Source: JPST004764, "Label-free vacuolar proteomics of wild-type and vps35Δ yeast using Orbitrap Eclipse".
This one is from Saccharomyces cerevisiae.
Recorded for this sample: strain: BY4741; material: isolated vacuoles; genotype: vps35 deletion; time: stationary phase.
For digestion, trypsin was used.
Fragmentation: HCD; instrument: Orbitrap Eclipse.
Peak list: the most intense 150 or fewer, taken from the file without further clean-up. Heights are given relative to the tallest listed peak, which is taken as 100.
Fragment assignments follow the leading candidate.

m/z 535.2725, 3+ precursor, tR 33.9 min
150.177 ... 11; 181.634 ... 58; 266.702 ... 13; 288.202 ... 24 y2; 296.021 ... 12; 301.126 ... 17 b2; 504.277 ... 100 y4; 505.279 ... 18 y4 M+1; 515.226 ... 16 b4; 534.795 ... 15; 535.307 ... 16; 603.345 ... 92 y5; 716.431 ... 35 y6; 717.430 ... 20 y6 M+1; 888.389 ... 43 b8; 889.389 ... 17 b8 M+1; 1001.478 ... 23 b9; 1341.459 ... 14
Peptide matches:
1. YHDVSTGQLVSELR, 90%
Formula: C69H110N20O24; Theoretical neutral mass: 1602.8002 Da; Precursor error: -2.8 ppm; Matched intensity: 74%; Protein match: U3 small nucleolar RNA-associated protein 7 (UTP7, P40055); Measured neutral mass: 1602.796 Da; Order not fixed by the main ion series: Y1-H2, D3-V4, S5-Q8, S11-E12, L13-R14